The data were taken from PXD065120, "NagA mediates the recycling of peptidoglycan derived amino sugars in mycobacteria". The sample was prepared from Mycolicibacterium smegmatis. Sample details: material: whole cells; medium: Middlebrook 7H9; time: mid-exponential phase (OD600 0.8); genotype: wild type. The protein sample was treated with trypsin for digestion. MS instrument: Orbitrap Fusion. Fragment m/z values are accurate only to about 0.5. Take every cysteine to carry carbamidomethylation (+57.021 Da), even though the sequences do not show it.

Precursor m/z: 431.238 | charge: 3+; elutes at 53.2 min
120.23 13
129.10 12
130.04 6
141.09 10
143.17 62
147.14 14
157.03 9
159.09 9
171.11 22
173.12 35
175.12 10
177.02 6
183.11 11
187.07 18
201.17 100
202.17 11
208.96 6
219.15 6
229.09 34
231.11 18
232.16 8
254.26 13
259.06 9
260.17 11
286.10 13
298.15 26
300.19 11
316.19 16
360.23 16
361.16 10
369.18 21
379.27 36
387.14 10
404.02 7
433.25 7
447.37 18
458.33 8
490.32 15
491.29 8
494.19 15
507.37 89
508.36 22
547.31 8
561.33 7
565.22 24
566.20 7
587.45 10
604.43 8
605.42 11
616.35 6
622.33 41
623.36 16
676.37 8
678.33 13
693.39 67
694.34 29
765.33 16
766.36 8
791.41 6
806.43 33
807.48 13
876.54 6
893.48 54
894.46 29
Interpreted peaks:
ion	m/z
y1 +K	147.14
y3 +GR	360.23
y4 +F	507.37
y4++	254.26
y5 +D	622.33
y6 +A	693.39
y7 +L	806.43
y7++	404.02
y8 +S	893.48
y8++	447.37
y10++ +DL	561.33
b2 +VA	171.11
b3 +D	286.10
b6++ +LSL	300.19
y1-H2O	129.10
y4-NH3	490.32
y5-H2O	604.43
y6-NH3	676.37
y8-NH3	876.54
a2	143.17
imm F	120.23
y4 isotope	508.36
y5 isotope	623.36
y6 isotope	694.34
y7 isotope	807.48
y8 isotope	894.46
Matches:
  VADLSLADFGRK | 0.99
PTMs: none; Elemental formula: C57H94N16O18; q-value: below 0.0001; Precursor neutral mass: 1290.692 Da; Residues whose order the peaks leave open: V1-A2, G10-R11